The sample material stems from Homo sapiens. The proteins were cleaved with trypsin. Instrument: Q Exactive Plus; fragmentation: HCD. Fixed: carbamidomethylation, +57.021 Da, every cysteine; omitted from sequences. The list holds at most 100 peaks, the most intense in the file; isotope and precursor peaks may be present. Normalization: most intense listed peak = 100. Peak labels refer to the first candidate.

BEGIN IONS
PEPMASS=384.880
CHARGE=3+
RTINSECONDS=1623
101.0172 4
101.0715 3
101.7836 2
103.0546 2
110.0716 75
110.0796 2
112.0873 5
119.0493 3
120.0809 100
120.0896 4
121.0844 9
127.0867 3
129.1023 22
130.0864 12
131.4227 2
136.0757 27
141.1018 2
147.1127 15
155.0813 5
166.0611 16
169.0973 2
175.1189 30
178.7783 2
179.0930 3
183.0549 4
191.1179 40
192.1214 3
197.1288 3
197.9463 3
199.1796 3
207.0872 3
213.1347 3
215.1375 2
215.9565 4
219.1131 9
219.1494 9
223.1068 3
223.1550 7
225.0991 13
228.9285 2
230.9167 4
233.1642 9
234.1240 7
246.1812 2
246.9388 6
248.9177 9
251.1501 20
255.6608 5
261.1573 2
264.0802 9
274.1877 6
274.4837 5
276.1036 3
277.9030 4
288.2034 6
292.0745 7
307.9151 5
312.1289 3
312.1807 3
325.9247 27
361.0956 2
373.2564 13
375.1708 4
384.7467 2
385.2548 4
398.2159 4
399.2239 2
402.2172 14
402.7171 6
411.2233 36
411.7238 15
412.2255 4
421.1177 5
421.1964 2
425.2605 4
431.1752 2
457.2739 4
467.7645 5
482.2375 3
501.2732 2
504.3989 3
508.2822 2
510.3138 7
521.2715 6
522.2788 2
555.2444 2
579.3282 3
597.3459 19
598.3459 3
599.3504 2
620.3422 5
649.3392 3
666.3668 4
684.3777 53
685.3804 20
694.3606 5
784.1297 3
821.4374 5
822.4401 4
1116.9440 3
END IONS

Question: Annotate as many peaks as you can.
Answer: 120.08 [imm F], 110.07 [imm H], 684.38 [y6], 191.12 [a2], 411.22 [y7++], 175.12 [y1], 251.15 [internal IH], 685.38 [y6 isotope], 597.35 [y5], 411.72 [y7++ isotope], 402.22 [y7-H2O++], 373.26 [y3], 225.10 [internal HS], 233.16 [internal FI-CO], 219.11 [b2], 121.08 [imm F isotope], 223.16 [internal IH-CO], 510.31 [y4], 402.72 [y7-H2O++ isotope], 274.19 [y2], 112.09 [imm R-NH3], 821.44 [y7], 274.48 [y7+++], 467.76 [y8++], 255.66 [y4++], 412.23 [y7++ 2nd isotope], 666.37 [y6-H2O], 398.22 [internal FIH], 822.44 [y7 isotope], 598.35 [y5 isotope], 312.18 [y8+++], 192.12 [a2 isotope], 312.13 [internal HSS], 207.09 [internal HS-H2O], 599.35 [y5 2nd isotope], 261.16 [internal FI]

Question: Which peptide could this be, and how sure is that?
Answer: AFIHSSHVVR [0.99]